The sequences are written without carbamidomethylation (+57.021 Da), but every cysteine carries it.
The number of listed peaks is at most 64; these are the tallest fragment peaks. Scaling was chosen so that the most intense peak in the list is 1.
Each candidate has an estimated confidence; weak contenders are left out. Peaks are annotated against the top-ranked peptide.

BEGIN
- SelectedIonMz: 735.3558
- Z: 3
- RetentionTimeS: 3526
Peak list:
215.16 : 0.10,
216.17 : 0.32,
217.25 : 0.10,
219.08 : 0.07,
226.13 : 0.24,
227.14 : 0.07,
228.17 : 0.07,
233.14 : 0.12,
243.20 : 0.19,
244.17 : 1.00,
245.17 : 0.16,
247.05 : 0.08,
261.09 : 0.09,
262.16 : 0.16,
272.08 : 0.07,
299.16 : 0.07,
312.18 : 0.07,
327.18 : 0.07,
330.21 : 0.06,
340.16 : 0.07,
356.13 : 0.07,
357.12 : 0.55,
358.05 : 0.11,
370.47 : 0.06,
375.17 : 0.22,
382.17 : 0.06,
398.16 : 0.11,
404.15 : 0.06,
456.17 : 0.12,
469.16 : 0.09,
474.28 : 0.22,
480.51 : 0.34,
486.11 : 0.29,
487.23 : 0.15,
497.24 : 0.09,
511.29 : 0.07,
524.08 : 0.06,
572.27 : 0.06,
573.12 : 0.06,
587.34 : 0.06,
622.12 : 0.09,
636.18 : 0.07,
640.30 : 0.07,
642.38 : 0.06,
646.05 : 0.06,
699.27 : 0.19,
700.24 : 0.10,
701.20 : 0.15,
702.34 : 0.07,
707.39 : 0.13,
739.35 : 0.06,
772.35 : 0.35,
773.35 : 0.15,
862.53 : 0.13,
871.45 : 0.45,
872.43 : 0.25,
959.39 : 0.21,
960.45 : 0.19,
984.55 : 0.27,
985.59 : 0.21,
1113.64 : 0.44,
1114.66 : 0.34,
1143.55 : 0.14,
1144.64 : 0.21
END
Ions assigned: y2 = 272.08, y4 = 456.17, y6 = 642.38, y7 = 699.27, y8 = 862.53, y9 = 959.39, y9 2+ = 480.51, y10 2+ = 524.08, y11 = 1143.55, y11 2+ = 572.27, y12 2+ = 646.05, y7 isotope = 700.24
Match: YCGADFSLFPSPYGSVALPR (prob. 0.90)
Calculated mass: 2203.0408 Da
Mass error: +2.2 ppm
Matched intensity: 15%
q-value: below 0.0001
Protein match: 2,3-diketo-5-methylthiopentyl-1-phosphate enolase (mtnW, O31666)
Species: Bacillus subtilis
Precursor neutral mass: 2203.046 Da
Residues whose order the peaks leave open: Y1-L8, S15-V16, A17-L18, P19-R20

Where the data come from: Sample origin: Bacillus subtilis subsp. subtilis NCIB 3610 = ATCC 6051 = DSM 10. Experimental condition: strain: NCIB 3610; material: pellicle biofilm cells; time: 32 h. The protein sample was treated with trypsin for digestion. Fragmentation = HCD. Fragments were measured at unit resolution, so match them within 0.5 m/z.